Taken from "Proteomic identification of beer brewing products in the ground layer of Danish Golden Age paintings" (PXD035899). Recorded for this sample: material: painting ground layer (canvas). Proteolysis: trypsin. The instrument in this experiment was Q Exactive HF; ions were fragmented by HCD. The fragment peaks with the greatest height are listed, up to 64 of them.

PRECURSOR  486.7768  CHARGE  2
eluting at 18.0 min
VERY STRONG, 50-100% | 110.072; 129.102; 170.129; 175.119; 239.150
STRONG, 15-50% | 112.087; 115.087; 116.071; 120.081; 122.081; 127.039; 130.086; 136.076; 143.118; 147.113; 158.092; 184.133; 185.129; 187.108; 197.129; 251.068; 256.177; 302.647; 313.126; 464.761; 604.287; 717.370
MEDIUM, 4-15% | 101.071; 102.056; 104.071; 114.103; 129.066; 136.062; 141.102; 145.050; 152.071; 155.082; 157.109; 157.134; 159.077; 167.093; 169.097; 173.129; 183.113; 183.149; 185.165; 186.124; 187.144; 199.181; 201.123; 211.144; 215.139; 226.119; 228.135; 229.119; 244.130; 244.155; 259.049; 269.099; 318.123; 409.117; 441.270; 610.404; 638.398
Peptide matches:
#1 VRLPTAC(cam)R | 95%
Chemical formula: C40H73N15O11S; Error: +5.7 ppm; Bond coverage: 4 of 7; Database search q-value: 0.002; Order taken from the database: V1-R2, P4-A6
Peak labels:
y1: 175.12
y5: 604.29
y5^2: 302.65
y6: 717.37
b2: 256.18
b6: 638.40
y1-18: 157.11
y1-17: 158.09
y2-17: 318.12
b2-17: 239.15
a6: 610.40
immonium R-17: 112.09